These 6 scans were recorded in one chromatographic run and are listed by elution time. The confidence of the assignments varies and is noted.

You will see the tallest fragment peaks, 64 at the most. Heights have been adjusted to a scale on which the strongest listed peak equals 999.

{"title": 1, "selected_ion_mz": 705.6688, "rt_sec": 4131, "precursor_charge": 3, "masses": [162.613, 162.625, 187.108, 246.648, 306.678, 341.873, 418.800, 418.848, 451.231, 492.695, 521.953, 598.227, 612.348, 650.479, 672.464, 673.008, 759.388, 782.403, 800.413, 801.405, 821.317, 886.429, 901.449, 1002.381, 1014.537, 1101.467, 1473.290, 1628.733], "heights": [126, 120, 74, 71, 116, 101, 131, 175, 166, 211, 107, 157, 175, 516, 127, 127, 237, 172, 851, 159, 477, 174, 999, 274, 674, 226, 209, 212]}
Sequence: KS[Phospho]STNPGSYVLTGMHSGLAK
ID confidence: about even, 50%
Other candidates: KSS[Phospho]TNPGSYVLTGMHSGLAK [less likely, 30%]; KSST[Phospho]NPGSYVLTGMHSGLAK [less likely, 10%]
Observed mass: 2113.985 Da
Peak annotations for the leading candidate: 901.449 y9 | 800.413 y8 | 1014.537 y10 | 821.317 b8-H2O | 1002.381 b9 | 759.388 y15++ | 1101.467 b10 | 492.695 b9-H2O++ | 612.348 y6 | 782.403 y8-H2O | 451.231 y9++ | 598.227 b5 | 673.008 p-H3PO4+++ | 306.678 y6++

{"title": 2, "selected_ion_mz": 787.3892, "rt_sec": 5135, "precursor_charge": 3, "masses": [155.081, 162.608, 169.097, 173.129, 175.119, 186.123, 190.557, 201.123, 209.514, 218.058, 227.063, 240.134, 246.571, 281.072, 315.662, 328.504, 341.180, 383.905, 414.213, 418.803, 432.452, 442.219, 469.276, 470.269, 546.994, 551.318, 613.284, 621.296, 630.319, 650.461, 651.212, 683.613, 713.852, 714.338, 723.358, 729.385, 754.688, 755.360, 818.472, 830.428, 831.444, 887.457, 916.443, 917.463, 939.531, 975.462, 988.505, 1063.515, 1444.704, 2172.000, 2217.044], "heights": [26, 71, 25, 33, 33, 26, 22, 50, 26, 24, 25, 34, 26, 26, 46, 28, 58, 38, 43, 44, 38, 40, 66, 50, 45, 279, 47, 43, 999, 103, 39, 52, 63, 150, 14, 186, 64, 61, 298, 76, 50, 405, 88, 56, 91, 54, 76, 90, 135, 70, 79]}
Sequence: TVGT[Phospho]PIPAVPGSTNTGTVPTQER
ID confidence: highly likely, 85%
Other candidates: -
Error: +1.6 ppm; Share of listed intensity explained: 67%; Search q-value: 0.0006; Observed mass: 2359.146 Da
Peak annotations: 630.319 y5 | 887.457 y8 | 818.472 b9-H3PO4 | 551.318 b6-H3PO4 | 729.385 y6 | 714.338 y14-NH3++ | 1444.704 y14 | 916.443 b9 | 830.428 y7 | 988.505 y9 | 713.852 y14-H2O++ | 341.180 b4-H3PO4 | 201.123 b2 | 315.662 y5++ | 414.213 y3-H2O | 240.134 b3-H2O | 175.119 y1 | 173.129 a2 | 155.081 int. PG | 169.097 int. PA

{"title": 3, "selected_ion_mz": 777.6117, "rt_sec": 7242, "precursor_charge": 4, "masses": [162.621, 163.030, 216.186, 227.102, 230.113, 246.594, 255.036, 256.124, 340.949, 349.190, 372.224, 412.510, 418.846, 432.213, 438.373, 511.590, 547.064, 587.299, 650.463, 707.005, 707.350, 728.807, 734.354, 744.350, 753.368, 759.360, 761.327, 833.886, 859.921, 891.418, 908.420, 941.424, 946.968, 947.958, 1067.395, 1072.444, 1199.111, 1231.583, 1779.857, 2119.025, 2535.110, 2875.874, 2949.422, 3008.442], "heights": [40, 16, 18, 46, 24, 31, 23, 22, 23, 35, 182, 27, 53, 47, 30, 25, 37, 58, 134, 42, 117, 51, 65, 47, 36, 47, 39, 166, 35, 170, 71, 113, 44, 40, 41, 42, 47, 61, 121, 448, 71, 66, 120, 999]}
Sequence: S[Phospho]STGDGKYLPELLAEKDSLDSSFTHAMK
ID confidence: about even, 45%
Other candidates: SS[Phospho]TGDGKYLPELLAEKDSLDSSFTHAMK [about even, 45%]
Observed mass: 3106.418 Da
Peak annotations for the leading candidate: 2119.025 y19 | 891.418 b9-H3PO4 | 833.886 y15++ | 1779.857 y16 | 908.420 y8 | 734.354 y6 | 587.299 y5 | 946.968 y17++ | 707.005 y19+++ | 349.190 y3 | 255.036 b2

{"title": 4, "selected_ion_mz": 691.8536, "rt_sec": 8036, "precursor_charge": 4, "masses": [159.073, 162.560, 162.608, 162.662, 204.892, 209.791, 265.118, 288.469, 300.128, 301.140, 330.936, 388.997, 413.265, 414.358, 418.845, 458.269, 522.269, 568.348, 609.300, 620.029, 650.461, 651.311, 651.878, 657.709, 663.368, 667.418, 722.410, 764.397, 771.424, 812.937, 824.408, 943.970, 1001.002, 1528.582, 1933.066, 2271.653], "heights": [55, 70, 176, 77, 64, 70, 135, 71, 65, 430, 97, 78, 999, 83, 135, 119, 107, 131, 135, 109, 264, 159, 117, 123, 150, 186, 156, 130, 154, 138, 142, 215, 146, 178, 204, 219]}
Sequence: KPSLQLLDT[Phospho]PDGLRDLGTLELM[Oxidation]SR
ID confidence: about even, 55%
Other candidates: -
Observed mass: 2763.385 Da
Peak annotations: 943.970 y17-H3PO4++ | 667.418 b6 | 651.311 y5 | 1001.002 b18++ | 764.397 y6 | 458.269 y4-CH4SO | 522.269 y4

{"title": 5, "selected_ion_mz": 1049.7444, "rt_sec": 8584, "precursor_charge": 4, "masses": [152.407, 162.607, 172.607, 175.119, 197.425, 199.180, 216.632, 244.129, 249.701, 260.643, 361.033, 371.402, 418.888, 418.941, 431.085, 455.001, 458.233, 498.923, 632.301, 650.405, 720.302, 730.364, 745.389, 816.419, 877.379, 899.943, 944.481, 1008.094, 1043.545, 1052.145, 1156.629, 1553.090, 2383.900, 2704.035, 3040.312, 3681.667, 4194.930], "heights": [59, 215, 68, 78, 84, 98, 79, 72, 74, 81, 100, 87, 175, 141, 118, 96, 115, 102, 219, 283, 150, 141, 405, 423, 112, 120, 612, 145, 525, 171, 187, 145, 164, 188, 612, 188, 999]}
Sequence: AVSEQHSEATGGDS[Phospho]PKDESKPPYSYAQLIVQAISSAPDR
ID confidence: less likely, 20%
Other candidates: AVSEQHSEATGGDSPKDESKPPYSY[Phospho]AQLIVQAISSAPDR [less likely, 10%]; AVSEQHSEATGGDSPKDESKPPYS[Phospho]YAQLIVQAISSAPDR [less likely, 5%]; AVS[Phospho]EQHSEATGGDSPKDESKPPYSYAQLIVQAISSAPDR [less likely, 5%]
Observed mass: 4194.948 Da
Peak annotations for the leading candidate: 944.481 y9 | 3040.312 b28 | 1043.545 y10 | 816.419 y8 | 745.389 y7 | 632.301 y6 | 3681.667 y34 | 1156.629 y11 | 458.233 y4 | 175.119 y1 | 244.129 int. KD

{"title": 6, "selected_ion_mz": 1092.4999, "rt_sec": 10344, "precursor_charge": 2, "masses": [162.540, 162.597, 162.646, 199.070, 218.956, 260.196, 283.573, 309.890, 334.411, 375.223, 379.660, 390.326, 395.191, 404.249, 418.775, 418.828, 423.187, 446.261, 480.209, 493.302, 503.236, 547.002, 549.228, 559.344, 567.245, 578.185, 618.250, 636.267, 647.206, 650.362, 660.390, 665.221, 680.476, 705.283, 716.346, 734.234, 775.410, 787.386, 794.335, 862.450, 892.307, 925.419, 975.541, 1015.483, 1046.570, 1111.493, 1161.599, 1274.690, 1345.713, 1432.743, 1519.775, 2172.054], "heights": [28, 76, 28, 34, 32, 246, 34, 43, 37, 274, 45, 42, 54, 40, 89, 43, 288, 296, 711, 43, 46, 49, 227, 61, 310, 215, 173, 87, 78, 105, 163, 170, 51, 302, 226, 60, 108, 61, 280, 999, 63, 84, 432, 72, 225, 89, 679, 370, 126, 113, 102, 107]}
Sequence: [Gln->pyro-Glu]-QLS[Phospho]EGSSSALDALSDTLADIK
ID confidence: almost certain, 99%
Other candidates: -
Error: -1.4 ppm; Share of listed intensity explained: 72%; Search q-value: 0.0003; Observed mass: 2182.985 Da
Peak annotations: 862.450 y8 | 480.209 b5-H3PO4 | 1161.599 y11 | 975.541 y9 | 1274.690 y12 | 567.245 b6-H3PO4 | 446.261 y4 | 423.187 b4-H3PO4 | 375.223 y3 | 260.196 y2 | 1046.570 y10 | 578.185 b5 | 665.221 b6 | 660.390 y6 | 1345.713 y13 | 1432.743 y14 | 775.410 y7 | 1519.775 y15 | 1111.493 b12-H3PO4 | 925.419 b10-H3PO4 | 647.206 b6-H2O | 892.307 b9-H2O | 559.344 y5 | 734.234 b7-H2O

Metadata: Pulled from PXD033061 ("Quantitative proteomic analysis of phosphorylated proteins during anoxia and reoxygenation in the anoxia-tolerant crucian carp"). Taxon: Carassius carassius. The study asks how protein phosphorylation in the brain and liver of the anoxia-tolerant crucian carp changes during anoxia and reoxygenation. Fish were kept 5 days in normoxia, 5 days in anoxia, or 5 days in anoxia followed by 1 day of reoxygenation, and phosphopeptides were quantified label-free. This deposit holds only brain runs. Sample conditions: material: brain; extract: phosphopeptides (TiO2 enrichment). Cleavage enzyme: trypsin. MS used: Q Exactive.